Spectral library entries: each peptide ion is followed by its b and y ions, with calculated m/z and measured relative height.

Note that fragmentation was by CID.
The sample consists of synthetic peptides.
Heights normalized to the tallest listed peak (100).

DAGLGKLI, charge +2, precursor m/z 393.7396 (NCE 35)
	{132.10, 8} "y1"
	{187.07, 24} "b2"
	{244.09, 17} "b3"
	{245.19, 6} "y2"
	{300.71, 3} "y6++"
	{328.19, 2} "b7++"
	{336.23, 3} "y7++"
	{357.18, 53} "b4"
	{373.28, 3} "y3"
	{414.20, 2} "b5"
	{430.30, 100} "y4"
	{542.29, 7} "b6"
	{543.39, 13} "y5"
	{600.41, 64} "y6"
	{655.38, 33} "b7"

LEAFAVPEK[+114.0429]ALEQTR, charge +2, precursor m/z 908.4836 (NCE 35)
	{314.17, 3} "b3"
	{404.23, 3} "y3"
	{461.24, 1} "b4"
	{532.28, 4} "b5"
	{533.27, 6} "y4"
	{585.81, 6} "b10++"
	{593.31, 10} "y9++"
	{631.34, 15} "b6"
	{642.85, 5} "y10++"
	{646.35, 3} "y5"
	{678.37, 1} "y11++"
	{717.39, 5} "y6"
	{751.90, 6} "y12++"
	{787.42, 9} "y13++"
	{851.94, 7} "y14++"
	{857.44, 1} "b8"
	{959.53, 3} "y7"
	{1088.57, 1} "y8"
	{1099.58, 1} "b9"
	{1170.62, 2} "b10"
	{1185.62, 100} "y9"
	{1283.70, 2} "b11"
	{1284.69, 13} "y10"
	{1355.73, 5} "y11"
	{1412.74, 1} "b12"

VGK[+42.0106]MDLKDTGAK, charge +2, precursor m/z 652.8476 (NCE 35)
	{218.15, 3} "y2"
	{275.17, 6} "y3"
	{310.17, 1} "y6++"
	{327.20, 61} "b3"
	{376.22, 100} "y4"
	{424.23, 1} "y8++"
	{458.24, 5} "b4"
	{465.24, 1} "b8++"
	{489.75, 2} "y9++"
	{491.25, 23} "y5"
	{515.77, 2} "b9++"
	{544.28, 2} "b10++"
	{573.27, 15} "b5"
	{574.80, 65} "y10++"
	{579.79, 4} "b11++"
	{603.31, 75} "y11++"
	{619.34, 23} "y6"
	{686.35, 11} "b6"
	{732.43, 38} "y7"
	{814.45, 8} "b7"
	{847.45, 66} "y8"
	{929.48, 98} "b8"
	{978.49, 74} "y9"
	{1030.52, 7} "b9"
	{1087.55, 4} "b10"
	{1148.60, 3} "y10"
	{1158.58, 18} "b11"
	{1205.62, 3} "y11"

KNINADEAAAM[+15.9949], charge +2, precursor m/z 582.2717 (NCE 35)
	{166.05, 6} "y1"
	{237.09, 33} "y2"
	{308.13, 16} "y3"
	{356.23, 6} "b3"
	{379.16, 13} "y4"
	{464.23, 6} "b9++"
	{470.27, 6} "b4"
	{499.75, 10} "b10++"
	{508.21, 10} "y5"
	{541.31, 21} "b5"
	{623.23, 17} "y6"
	{656.34, 11} "b6"
	{694.27, 10} "y7"
	{785.38, 18} "b7"
	{808.31, 10} "y8"
	{856.42, 37} "b8"
	{921.40, 5} "y9"
	{927.45, 77} "b9"
	{998.49, 100} "b10"

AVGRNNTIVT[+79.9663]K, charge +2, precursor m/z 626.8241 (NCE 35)
	{306.66, 2} "b6++"
	{328.13, 13} "y2"
	{357.19, 3} "b7++"
	{384.24, 6} "b4"
	{413.73, 6} "b8++"
	{427.20, 10} "y3"
	{463.26, 5} "b9++"
	{498.28, 8} "b5"
	{513.26, 19} "y8++"
	{540.28, 15} "y4"
	{541.77, 14} "y9++"
	{553.77, 3} "b10++"
	{591.31, 6} "y10++"
	{612.32, 13} "b6"
	{641.33, 4} "y5"
	{713.37, 18} "b7"
	{755.37, 5} "y6"
	{826.45, 69} "b8"
	{869.41, 4} "y7"
	{925.52, 100} "b9"
	{1025.51, 1} "y8"
	{1082.54, 1} "y9"
	{1106.54, 5} "b10"

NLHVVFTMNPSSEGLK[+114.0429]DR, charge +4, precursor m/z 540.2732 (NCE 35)
	{175.12, 2} "y1"
	{228.13, 2} "b2"
	{266.65, 3} "y3++"
	{282.17, 3} "b5++"
	{290.15, 4} "y2"
	{351.70, 5} "y5++"
	{355.70, 3} "b6++"
	{365.19, 2} "b3"
	{368.19, 20} "y9+++"
	{406.23, 32} "b7++"
	{416.22, 4} "y6++"
	{449.88, 26} "y11+++"
	{459.74, 5} "y7++"
	{464.26, 11} "b4"
	{471.75, 66} "b8++"
	{483.56, 18} "y12+++"
	{503.25, 10} "y8++"
	{551.78, 100} "y9++"
	{563.33, 13} "b5"
	{565.61, 3} "y14+++"
	{577.29, 6} "b10++"
	{598.63, 9} "y15+++"
	{608.80, 99} "y10++"
	{620.81, 3} "b11++"
	{623.65, 3} "b16+++"
	{644.32, 11} "y16+++"
	{645.37, 5} "y4"
	{664.33, 2} "b12++"
	{674.32, 30} "y11++"
	{682.01, 7} "y17+++"
	{702.39, 6} "y5"
	{710.40, 12} "b6"
	{724.84, 11} "y12++"
	{728.85, 5} "b13++"
	{757.36, 3} "b14++"
	{798.38, 6} "y13++"
	{811.45, 14} "b7"
	{813.90, 2} "b15++"
	{831.43, 1} "y6"
	{918.46, 1} "y7"
	{942.49, 3} "b8"
	{1005.50, 1} "y8"
	{1056.53, 2} "b9"

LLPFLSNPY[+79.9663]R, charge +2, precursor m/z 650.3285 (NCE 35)
	{471.30, 1} "b4"
	{515.20, 6} "y3"
	{537.24, 100} "y8++"
	{584.38, 4} "b5"
	{629.24, 4} "y4"
	{671.41, 2} "b6"
	{716.28, 7} "y5"
	{785.46, 2} "b7"
	{829.36, 3} "y6"
	{1073.48, 7} "y8"

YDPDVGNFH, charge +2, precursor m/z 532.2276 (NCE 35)
	{156.08, 1} "y1"
	{279.10, 19} "b2"
	{303.15, 3} "y2"
	{393.18, 100} "y7++"
	{417.19, 1} "y3"
	{450.70, 2} "y8++"
	{474.21, 10} "y4"
	{491.18, 1} "b4"
	{573.28, 4} "y5"
	{590.25, 7} "b5"
	{688.30, 2} "y6"
	{761.31, 2} "b7"
	{785.36, 41} "y7"
	{908.38, 2} "b8"